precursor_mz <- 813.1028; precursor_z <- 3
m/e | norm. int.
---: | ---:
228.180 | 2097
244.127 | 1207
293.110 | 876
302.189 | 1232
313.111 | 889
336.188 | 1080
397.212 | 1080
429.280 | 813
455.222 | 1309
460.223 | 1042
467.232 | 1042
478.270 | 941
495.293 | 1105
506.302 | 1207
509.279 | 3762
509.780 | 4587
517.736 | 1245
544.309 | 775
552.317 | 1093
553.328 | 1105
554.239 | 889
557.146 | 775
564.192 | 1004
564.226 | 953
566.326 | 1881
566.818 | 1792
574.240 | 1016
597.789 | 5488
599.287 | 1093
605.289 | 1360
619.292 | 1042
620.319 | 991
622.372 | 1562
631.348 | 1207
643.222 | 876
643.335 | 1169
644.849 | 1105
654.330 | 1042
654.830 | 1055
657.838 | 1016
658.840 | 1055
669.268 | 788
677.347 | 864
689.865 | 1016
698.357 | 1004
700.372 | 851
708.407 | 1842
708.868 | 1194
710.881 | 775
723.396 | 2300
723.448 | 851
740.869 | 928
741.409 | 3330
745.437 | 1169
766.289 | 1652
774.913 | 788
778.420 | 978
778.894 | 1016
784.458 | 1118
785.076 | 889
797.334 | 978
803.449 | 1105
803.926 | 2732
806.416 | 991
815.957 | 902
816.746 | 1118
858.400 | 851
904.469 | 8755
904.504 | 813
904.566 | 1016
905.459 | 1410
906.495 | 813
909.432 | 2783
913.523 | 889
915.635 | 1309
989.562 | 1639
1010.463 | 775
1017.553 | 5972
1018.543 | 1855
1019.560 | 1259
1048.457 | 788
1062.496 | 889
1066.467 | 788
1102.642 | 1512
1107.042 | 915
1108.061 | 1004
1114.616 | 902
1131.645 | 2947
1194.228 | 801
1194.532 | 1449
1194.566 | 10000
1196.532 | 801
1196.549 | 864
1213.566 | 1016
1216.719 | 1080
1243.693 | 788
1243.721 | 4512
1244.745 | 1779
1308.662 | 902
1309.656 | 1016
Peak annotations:
429.280: y4
544.309: y5 +D
631.348: y6 +S
909.432: y8 +YD
455.222: y8^2
1010.463: y9 +T
1194.566: y11 +PS
597.789: y11^2
654.330: y12^2 +I
710.881: y13^2 +I
741.409: b7
904.469: b8 +Y
1017.553: b9 +I
509.279: b9^2
1243.721: b11 +II
622.372: b11^2
723.396: b7-H2O
989.562: a9
509.780: b9^2 iso1
654.830: y12^2 iso1
Proposed sequence: FRVPPGSYIIIPSTYDSDKPGK
Probability: 90%
Chemical formula: C113H173N27O33
Theoretical neutral mass: 2436.2689 Da
Precursor error: +7.2 ppm
Matched intensity: 41%
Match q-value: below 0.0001
Residues the ladder does not order: F1-S7, P12-S13, Y15-D16, K19-K22

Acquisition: Source species: Adineta vaga. Sample conditions: material: whole animal soluble protein extract. Peptides were produced with trypsin as the protease. Instrument used: timsTOF Pro.